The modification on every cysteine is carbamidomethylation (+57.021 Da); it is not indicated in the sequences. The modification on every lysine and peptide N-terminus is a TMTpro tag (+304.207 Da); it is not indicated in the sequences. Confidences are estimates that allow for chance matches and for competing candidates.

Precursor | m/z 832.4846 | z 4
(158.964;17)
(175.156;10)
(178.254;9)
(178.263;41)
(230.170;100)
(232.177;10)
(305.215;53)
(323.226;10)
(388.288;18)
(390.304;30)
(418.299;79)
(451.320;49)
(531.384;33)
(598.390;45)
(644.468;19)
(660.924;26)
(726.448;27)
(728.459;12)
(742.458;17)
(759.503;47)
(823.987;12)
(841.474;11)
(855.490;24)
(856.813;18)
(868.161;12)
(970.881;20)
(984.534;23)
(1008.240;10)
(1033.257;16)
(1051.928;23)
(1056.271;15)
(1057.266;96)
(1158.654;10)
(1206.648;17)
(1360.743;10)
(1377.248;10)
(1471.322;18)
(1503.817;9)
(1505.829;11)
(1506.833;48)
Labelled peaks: 451.32 is y1 +K, 598.39 is y2 +F, 726.45 is y3 +Q, 855.49 is y4 +E, 984.53 is y5 +E, 856.81 is y12^3+, 418.30 is b1 +I, 531.38 is b2 +I, 644.47 is b3 +I, 660.92 is b6^2+ +DKE, 742.46 is b7^2+ +Y, 823.99 is b8^2+ +Y, 390.30 is a1, 305.22 is intact tag
What it could be:
  IIIDKEYYYTKEEQFK | confident, 99%
Modified residues: only the fixed ones; Calculated monoisotopic mass: 3325.8956 Da; Precursor error: +4.1 ppm; Share of listed intensity explained: 43%; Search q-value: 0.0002; Taxon: Mus musculus; Observed mass: 3325.909 Da; Residues the ladder does not order: K5-E6, Y9-K11

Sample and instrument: Sample organism: Mus musculus. Experimental condition: material: heart. Peptides were produced with trypsin as the protease. Tandem mass spectra were obtained on Orbitrap Fusion Lumos by means of HCD fragmentation.